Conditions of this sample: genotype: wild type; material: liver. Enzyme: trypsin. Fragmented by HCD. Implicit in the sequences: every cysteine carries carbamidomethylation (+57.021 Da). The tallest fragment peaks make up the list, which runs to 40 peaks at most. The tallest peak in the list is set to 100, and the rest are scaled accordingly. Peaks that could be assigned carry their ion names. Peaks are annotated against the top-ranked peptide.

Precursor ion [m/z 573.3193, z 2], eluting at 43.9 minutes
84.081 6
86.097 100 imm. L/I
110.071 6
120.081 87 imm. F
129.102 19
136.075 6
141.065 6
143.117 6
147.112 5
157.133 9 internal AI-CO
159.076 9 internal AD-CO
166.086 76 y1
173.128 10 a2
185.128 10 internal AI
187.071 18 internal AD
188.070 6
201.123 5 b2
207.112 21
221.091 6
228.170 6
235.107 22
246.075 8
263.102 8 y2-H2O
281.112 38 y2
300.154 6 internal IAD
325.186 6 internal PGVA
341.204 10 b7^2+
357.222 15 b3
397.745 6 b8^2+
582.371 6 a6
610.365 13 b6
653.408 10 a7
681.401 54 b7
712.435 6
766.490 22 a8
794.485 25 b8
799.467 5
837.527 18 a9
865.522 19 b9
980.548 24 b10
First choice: SLRPGVAIADF
Confidence: high, 99%
Also possible: none in contention
Modified residues: none | Chemical formula: C52H84N14O15 | Error: -0.0 ppm | Matched intensity: 82% | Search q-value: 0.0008 | Neutral mass: 1144.624 Da | Specificity: one end was not made by the enzyme | Residues the ladder does not order: S1-L2, P4-V6